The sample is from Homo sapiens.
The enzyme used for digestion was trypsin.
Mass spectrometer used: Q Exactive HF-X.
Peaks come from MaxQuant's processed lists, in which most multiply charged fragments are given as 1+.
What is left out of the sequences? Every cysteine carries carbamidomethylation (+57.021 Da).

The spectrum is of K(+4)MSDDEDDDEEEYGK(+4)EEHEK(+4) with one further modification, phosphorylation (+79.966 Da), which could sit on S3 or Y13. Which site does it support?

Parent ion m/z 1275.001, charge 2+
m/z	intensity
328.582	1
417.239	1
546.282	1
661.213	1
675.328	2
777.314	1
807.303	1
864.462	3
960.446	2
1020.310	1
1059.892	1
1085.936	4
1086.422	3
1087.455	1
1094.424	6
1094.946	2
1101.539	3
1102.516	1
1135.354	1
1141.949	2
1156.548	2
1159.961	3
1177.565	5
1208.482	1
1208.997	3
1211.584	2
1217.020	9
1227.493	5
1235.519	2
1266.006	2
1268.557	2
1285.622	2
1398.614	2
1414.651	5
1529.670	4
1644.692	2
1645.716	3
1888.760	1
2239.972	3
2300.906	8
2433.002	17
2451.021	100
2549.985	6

Ion evidence (y11 at 1414.651, y12 at 1529.670 and y13 at 1644.692) fits S3, not Y13. The modified site is S3, giving K(+4)MS(ph)DDEDDDEEEYGK(+4)EEHEK(+4).

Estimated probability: 0.99
What each peak is:
ion	m/z
b19-H3PO4	2300.91
y18-H3PO4++	1094.42
y11	1414.65
y12	1529.67
y19-H3PO4++	1159.96
y7	864.46
b18-H3PO4++	1086.42
y13	1644.69
precursor-H2O++	1266.01
y10	1285.62
y5	675.33
y3	417.24
b8	1020.31
b9	1135.35
b7-H3PO4	807.30
b5	661.21
y15	1888.76
y4	546.28